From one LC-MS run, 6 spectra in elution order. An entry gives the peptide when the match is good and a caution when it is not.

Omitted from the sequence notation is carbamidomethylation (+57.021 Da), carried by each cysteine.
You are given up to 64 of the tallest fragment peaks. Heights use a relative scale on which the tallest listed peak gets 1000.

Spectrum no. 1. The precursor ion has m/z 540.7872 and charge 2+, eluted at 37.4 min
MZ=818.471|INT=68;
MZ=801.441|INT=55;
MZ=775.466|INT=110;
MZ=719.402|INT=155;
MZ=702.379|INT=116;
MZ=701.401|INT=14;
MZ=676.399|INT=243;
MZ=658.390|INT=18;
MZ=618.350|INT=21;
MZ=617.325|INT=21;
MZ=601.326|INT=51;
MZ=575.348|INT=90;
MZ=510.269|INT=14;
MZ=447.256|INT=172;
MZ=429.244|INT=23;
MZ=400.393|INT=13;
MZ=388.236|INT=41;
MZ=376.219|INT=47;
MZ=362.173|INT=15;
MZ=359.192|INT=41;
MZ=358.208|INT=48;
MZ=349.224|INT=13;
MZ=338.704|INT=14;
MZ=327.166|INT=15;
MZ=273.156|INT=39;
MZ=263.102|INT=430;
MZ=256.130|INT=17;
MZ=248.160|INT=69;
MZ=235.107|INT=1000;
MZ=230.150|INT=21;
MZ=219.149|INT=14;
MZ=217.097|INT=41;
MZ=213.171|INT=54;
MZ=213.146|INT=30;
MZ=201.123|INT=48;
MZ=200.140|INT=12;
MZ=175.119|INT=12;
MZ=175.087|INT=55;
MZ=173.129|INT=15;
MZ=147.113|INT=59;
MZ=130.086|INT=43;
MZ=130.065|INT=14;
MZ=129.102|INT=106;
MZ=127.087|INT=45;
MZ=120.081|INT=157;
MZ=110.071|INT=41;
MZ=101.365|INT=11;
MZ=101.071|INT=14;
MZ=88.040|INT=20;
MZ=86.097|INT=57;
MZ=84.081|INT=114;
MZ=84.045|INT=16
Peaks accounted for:
147.113,y1 +K
248.160,y2 +T
376.219,y3 +Q
447.256,y4 +A
618.350,y5 +K(+43.01)
719.402,y6 +T
818.471,y7 +V
263.102,b2 +DF
362.173,b3 +V
129.102,y1-18
130.086,y1-17
230.150,y2-18
358.208,y3-18
359.192,y3-17
429.244,y4-18
601.326,y5-17
702.379,y6-17
801.441,y7-17
88.040,a1
235.107,a2
173.129,int(VT-28)
201.123,int(VT)
273.156,int(TK(+43.01))
84.045,Imm-Q-17
84.081,Imm-K-17
101.071,Imm-Q
120.081,Imm-F
Proposed sequence: DFVTK(+43.01)AQTK, 0.90
Intensity explained: 75%
Source protein: Myosin motor domain-containing protein (DPMN_026642, A0A9D4RDQ0)
Residues whose order the peaks leave open: D1-F2

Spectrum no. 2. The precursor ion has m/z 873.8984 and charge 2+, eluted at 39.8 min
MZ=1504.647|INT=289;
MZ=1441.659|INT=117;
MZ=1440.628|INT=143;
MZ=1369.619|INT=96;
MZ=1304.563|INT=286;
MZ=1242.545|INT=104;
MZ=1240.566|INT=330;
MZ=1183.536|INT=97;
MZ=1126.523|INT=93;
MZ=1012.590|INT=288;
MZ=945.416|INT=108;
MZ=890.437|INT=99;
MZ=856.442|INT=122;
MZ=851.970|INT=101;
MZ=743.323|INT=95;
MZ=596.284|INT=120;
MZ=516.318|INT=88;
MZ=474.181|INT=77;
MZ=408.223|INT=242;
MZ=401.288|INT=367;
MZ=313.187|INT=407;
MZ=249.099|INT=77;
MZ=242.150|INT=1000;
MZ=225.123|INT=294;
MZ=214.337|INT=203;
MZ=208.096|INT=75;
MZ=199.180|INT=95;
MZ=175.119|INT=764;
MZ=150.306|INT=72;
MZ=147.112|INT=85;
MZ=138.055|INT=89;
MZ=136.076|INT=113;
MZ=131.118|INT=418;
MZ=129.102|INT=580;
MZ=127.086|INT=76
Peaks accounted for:
147.112,y1 +K
408.223,y3 +FN
596.284,y5 +GM
743.323,y6 +M(+15.99)
945.416,y8 +TT
1304.563,y13
1504.647,y15 +AE
242.150,b2 +LQ
313.187,b3 +A
129.102,y1-18
1126.523,y11-64
1183.536,y12-64
1240.566,y13-64
225.123,b2-17
Proposed sequence: LQAEGGGSTTTM(+15.99)GMFNK as its M+1 isotope, 0.95
Intensity explained: 53%
Source protein: EF-hand domain-containing protein (DPMN_154552, A0A9D4FNP6)
Residues whose order the peaks leave open: L1-Q2, G5-T9, G13-M14, F15-N16

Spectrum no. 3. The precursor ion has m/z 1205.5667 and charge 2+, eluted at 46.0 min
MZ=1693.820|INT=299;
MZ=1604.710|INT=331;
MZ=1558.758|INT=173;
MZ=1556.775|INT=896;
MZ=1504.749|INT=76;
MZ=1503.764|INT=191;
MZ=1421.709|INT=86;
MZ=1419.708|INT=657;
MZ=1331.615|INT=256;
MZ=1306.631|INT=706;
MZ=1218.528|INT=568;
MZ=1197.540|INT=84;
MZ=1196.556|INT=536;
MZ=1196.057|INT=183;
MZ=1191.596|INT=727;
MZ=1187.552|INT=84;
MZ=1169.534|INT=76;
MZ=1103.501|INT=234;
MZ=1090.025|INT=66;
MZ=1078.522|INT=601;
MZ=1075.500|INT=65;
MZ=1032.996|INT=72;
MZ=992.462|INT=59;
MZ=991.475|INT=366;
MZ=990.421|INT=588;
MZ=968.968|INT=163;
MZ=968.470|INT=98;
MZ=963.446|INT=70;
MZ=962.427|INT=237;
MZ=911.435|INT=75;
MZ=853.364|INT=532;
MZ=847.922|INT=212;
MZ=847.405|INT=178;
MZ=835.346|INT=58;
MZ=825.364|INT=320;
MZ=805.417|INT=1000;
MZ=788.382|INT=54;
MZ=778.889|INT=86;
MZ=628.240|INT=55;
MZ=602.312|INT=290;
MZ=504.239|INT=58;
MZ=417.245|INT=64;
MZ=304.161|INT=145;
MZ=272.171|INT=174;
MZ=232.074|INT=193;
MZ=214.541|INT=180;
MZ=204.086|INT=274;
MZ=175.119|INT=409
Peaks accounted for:
175.119,y1 +R
304.161,y2 +E
417.245,y3 +L
805.417,y6 +PQY
991.475,y8 +GE
1078.522,y9 +S
1191.596,y10 +I
1306.631,y11 +D
1419.708,y12 +I
1556.775,y13 +H
778.889,y13^2
1693.820,y14 +H
847.405,y14^2
911.435,y16^2 +GA
968.470,y17^2 +N
1032.996,y18^2 +E
1169.534,y20^2 +CI
232.074,b2 +AC
853.364,b8
990.421,b9 +H
1103.501,b10 +I
1218.528,b11 +D
1331.615,b12 +I
1604.710,b15 +SGE
788.382,y6-17
628.240,b6-17
835.346,b8-18
825.364,a8
962.427,a9
1196.057,precursor-18^2
1196.556,precursor-17^2
968.968,y17^2+i
Proposed sequence: ACIENGAHHIDISGEPQYLER as its M+1 isotope, 0.99
Intensity explained: 83%
Source protein: Saccharopine dehydrogenase NADP binding domain-containing protein (DPMN_088343, A0A9D4KTX7)
Residues whose order the peaks leave open: G6-A7, G14-E15, P16-Y18

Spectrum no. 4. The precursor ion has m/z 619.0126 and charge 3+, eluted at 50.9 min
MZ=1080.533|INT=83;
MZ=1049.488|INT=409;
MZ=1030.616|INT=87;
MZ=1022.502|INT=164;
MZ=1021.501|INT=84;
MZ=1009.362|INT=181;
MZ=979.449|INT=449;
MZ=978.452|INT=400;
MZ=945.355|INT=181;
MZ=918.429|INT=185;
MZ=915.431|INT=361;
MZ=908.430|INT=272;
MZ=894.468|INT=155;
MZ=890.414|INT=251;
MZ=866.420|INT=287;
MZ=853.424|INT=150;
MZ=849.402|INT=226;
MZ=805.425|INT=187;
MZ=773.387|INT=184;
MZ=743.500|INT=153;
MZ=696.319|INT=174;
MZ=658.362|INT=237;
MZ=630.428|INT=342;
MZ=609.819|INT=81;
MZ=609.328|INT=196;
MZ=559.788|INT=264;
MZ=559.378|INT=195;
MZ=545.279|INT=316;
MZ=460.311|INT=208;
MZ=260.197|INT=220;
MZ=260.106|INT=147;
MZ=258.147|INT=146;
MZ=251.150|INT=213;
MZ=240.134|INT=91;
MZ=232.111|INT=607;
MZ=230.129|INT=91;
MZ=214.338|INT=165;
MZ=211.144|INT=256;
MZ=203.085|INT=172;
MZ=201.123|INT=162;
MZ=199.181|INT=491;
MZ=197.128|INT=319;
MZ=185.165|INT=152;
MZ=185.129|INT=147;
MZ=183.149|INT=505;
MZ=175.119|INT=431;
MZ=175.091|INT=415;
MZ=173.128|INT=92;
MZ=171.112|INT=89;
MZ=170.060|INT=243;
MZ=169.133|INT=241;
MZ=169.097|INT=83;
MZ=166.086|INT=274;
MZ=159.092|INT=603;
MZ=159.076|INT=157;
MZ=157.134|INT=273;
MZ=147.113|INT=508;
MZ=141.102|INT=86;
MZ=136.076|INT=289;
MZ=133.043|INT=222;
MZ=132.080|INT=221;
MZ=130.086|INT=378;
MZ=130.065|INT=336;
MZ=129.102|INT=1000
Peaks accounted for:
147.113,y1 +K
260.197,y2 +I
460.311,y4 +SL
559.378,y5 +V
630.428,y6 +A
743.500,y7 +L
1030.616,y10 +DTA
203.085,b2 +AM
696.319,b6
129.102,y1-18
130.086,y1-17
175.091,a2
Proposed sequence: AMQEHVKDTALAVSLIK as its M+1 isotope, 0.99
Intensity explained: 24%
Source protein: Glycerol-3-phosphate dehydrogenase [NAD(+)] (DPMN_078870, A0A9D3YR99)
Residues whose order the peaks leave open: A1-M2, Q3-V6, D8-A10, S14-L15

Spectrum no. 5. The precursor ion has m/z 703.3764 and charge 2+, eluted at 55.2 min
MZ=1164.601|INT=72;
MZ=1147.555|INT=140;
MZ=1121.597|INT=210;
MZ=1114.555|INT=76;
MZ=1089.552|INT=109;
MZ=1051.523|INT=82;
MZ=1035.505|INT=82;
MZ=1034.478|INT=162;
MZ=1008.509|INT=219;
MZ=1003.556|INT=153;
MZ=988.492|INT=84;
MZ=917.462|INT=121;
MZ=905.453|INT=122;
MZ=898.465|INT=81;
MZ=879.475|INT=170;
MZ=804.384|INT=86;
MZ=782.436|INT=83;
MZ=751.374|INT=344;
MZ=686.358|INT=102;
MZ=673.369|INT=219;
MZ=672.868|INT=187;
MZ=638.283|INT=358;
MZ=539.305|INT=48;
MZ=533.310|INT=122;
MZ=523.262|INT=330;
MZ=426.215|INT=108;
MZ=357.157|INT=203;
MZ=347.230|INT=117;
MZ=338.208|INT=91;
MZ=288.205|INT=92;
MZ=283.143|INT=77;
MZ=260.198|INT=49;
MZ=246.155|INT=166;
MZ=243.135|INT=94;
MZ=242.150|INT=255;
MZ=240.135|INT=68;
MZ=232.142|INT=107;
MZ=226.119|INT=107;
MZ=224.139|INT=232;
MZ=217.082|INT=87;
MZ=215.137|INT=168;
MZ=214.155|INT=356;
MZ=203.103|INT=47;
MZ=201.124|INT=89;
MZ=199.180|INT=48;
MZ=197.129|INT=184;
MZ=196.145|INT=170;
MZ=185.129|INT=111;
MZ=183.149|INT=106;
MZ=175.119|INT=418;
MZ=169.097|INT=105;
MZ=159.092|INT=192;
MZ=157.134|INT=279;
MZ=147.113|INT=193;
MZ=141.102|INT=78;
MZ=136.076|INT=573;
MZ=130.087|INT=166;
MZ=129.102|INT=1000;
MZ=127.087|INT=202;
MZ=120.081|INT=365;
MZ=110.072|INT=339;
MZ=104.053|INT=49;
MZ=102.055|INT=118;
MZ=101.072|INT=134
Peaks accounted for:
175.119,y1 +R
232.142,y2 +G
523.262,y4 +YQ
638.283,y5 +D
751.374,y6 +I
1051.523,y8 +EK(+43.01)
1164.601,y9 +I
242.150,b2 +QL
905.453,y7-17
224.139,b2-18
338.208,b3-17
101.072,a1
214.155,a2
102.055,Imm-E
136.076,Imm-Y
Proposed sequence: QLIEK(+43.01)IDYQGR, 0.65

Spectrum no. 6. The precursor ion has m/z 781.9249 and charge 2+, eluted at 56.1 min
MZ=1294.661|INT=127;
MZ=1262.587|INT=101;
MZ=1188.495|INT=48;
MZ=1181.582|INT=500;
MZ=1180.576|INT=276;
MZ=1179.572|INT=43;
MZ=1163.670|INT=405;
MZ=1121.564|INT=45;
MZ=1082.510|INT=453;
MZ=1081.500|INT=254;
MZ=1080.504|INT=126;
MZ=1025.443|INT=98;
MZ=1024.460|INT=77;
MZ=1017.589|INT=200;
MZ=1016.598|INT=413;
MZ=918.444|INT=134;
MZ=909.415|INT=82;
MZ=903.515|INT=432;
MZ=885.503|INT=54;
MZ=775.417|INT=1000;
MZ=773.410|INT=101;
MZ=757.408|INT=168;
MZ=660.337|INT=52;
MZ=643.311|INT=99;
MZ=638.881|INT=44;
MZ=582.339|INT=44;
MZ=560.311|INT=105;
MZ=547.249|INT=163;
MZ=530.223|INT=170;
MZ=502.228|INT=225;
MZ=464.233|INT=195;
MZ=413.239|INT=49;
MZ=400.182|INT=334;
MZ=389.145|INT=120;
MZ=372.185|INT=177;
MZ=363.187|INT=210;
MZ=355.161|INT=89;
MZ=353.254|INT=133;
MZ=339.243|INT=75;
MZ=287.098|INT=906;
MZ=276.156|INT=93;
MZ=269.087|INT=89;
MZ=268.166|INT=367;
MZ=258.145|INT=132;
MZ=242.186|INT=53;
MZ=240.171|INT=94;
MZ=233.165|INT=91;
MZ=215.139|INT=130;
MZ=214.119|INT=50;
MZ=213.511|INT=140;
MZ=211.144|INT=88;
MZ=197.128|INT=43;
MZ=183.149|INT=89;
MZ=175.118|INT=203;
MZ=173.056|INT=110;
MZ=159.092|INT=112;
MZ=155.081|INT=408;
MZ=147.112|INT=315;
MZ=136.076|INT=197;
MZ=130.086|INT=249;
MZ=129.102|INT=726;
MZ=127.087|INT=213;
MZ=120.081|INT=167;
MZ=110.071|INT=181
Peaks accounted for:
147.112,y1 +K
276.156,y2 +E
363.187,y3 +S
464.233,y4 +T
775.417,y7 +PTL
903.515,y8 +K
1016.598,y9 +L
1163.670,y10 +F
582.339,y10^2
638.881,y11^2 +L
173.056,b2 +N(+0.98)G
287.098,b3 +N
400.182,b4 +L
547.249,b5 +F
660.337,b6 +L
129.102,y1-18
130.086,y1-17
258.145,y2-18
757.408,y7-18
885.503,y8-18
269.087,b3-18
530.223,b5-17
643.311,b6-17
372.185,a4
773.410,precursor-17^2
197.128,int(TL-18)
215.139,int(TL)
242.186,int(LK)
413.239,int(PTLT)
120.081,Imm-F
Proposed sequence: N(+0.98)GNLFLKPTLTSEK, 0.90; else NGN(+0.98)LFLKPTLTSEK, 0.05
Positional isomers that this scan does not fully resolve.
Intensity explained: 56%
Source protein: GH16 domain-containing protein (DPMN_188878, A0A9D4DRI8)
Residues whose order the peaks leave open: N1-G2, P8-L10

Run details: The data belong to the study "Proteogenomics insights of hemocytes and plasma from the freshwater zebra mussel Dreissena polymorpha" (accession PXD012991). In terms of species, the sample is from Dreissena polymorpha. The sample was digested using trypsin. Mass spectrometer: Q Exactive.